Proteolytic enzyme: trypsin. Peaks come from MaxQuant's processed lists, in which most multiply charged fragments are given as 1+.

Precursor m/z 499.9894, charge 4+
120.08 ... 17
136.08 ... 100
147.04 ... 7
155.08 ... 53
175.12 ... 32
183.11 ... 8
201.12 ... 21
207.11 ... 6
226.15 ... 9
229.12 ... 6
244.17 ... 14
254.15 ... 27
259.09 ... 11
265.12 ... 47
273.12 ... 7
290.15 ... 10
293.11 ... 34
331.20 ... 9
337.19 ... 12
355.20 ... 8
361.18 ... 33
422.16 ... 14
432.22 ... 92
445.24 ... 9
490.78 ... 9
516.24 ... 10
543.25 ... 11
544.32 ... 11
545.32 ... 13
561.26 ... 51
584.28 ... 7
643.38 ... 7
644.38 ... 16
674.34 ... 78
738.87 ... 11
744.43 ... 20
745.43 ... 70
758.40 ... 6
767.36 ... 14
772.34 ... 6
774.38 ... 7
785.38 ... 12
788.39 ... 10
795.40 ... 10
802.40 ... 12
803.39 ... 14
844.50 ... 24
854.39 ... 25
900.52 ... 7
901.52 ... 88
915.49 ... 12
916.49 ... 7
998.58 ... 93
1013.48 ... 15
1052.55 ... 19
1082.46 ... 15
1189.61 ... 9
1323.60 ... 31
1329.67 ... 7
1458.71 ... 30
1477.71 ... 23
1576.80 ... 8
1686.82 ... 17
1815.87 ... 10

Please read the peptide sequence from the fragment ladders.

With a charge of 4+, the precursor at m/z 499.9894 amounts to 1995.928 Da as a neutral molecule.

y series, C-terminal end first, starting from the mass of water plus a proton (19.018):
y1 175.12: +156.10 = R
y2 290.15: +115.03 = D
y3 361.18: +71.03 = A
y4 432.22: +71.04 = A
y5 561.26: +129.04 = E
y6 674.34: +113.08 = L/I
y7 802.40: +128.06 = Q
y8 915.49: +113.09 = L/I
y9 1052.55: +137.06 = H
y10 1189.61: +137.06 = H
How far from the last y ion to MH+? 807.33 = a gap, not read here

b ladder, read from the N-terminal end, beginning with a proton (1.007):
b2 293.11: +292.10 = possibly E + Y (order not shown)
b3 422.16: +129.05 = E
b? 1082.46: +660.30 = a gap, not read here
b? 1323.60: +241.14 = possibly L/I + Q (order not shown)

b 422.16 plus y 1189.61 differs from the neutral mass plus two protons by 386.17 = a gap, not read here

That gives {292.10}E{386.17}HHLQLEAADR; these steps do not settle the rest. Leu and Ile weigh the same, so both are written L.

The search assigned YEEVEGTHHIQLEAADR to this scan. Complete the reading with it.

The gap of 292.10 is YE, calculated 292.106.
The gap of 386.17 is VEGT, calculated 386.180.
The peptide's calculated mass is 1995.929 Da.

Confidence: near certain
Peak labels:
136.08 Y immonium
175.12 y1
201.12 int. EV-CO
229.12 int. EV
259.09 int. EE
265.12 a2
273.12 y2-NH3
290.15 y2
293.11 b2
361.18 y3
422.16 b3
432.22 y4
543.25 y5-H2O
561.26 y5
674.34 y6
738.87 y13++
785.38 y7-NH3
788.39 y14++
802.40 y7
854.39 b15++
915.49 y8
1052.55 y9
1082.46 b9
1189.61 y10
1323.60 b11
1329.67 y12-H2O
1458.71 y13-H2O
1686.82 y15-H2O
1815.87 y16-H2O